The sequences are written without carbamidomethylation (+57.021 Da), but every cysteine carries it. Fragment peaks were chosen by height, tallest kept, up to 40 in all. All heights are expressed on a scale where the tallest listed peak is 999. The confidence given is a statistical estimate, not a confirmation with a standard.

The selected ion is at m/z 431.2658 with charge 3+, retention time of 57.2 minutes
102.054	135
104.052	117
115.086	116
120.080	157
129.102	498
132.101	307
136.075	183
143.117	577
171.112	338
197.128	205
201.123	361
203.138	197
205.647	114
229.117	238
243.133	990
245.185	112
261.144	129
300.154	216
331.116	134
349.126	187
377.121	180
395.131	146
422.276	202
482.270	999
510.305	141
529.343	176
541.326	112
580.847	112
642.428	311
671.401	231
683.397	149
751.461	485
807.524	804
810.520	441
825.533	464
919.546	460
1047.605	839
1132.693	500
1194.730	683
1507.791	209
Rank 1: PLRDPALRQLL
Match probability: 99%
Mods: none; Calculated mass: 1290.7772 Da; Precursor error: -1.3 ppm; Matched intensity: 35%; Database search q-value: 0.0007; Source protein: Progranulin (GRN, P28799)
Assignments: 132.101 (y1 +L) | 245.185 (y2 +L) | 529.343 (y4 +RQ) | 642.428 (y5 +L) | 810.520 (y7 +PA) | 541.326 (y9²⁺ +RD) | 1194.730 (y10 +L) | 482.270 (b4) | 919.546 (b8) | 1047.605 (b9 +Q) | 580.847 (b10²⁺ +L)

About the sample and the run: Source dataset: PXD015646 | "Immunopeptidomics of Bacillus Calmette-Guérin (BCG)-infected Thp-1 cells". Enzyme: none (no digestion step). Instrument used: Orbitrap Fusion Lumos.